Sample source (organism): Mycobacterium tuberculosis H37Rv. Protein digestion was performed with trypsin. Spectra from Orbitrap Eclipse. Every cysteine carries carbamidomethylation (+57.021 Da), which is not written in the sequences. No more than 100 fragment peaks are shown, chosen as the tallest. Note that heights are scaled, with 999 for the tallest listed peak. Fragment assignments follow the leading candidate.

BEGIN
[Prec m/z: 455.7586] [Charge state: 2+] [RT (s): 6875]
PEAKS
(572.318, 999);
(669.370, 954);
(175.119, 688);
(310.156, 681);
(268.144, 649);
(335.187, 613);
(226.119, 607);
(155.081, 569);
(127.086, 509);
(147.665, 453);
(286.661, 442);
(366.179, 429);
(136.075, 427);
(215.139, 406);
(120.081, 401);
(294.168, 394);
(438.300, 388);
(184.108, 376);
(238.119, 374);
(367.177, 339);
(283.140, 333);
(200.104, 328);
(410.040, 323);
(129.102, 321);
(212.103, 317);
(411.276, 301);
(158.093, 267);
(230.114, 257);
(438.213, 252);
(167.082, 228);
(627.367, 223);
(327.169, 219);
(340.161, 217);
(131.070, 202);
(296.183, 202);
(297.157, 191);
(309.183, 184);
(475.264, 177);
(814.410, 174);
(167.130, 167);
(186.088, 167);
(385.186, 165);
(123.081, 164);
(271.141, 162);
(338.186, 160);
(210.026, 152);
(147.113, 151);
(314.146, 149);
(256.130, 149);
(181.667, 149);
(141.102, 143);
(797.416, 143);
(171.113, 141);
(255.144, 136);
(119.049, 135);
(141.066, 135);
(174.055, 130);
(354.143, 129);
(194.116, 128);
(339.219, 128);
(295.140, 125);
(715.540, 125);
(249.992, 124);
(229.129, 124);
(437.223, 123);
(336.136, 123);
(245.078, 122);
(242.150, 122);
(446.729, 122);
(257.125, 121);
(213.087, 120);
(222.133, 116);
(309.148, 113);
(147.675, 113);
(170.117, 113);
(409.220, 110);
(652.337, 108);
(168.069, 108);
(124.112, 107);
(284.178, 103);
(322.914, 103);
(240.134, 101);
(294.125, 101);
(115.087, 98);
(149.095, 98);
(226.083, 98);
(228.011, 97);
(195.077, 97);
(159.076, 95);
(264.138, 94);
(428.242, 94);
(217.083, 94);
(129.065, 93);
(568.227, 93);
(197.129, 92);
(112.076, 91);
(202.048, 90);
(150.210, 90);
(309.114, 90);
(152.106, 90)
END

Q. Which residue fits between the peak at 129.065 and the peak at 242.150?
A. Observed difference: 113.085. Matching residue: leucine or isoleucine (L/I). Residue mass: 113.084.

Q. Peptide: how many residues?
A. 9 residues long.

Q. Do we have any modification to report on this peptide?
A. Nope.

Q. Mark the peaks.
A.
175.119,y1
475.264,y4
572.318,y5
286.661,y5^2+
669.370,y6
335.187,y6^2+
129.065,b2
242.150,b3
158.093,y1-NH3
229.129,y4-H2O^2+
652.337,y6-NH3
297.157,int PAQ

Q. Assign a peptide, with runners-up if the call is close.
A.
1. GALPPAQTR | fairly confident, 95%

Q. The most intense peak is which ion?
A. m/z 572.318 is y5: the last 5 residues (PAQTR), charge 1+.

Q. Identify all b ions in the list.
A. b2 and b3.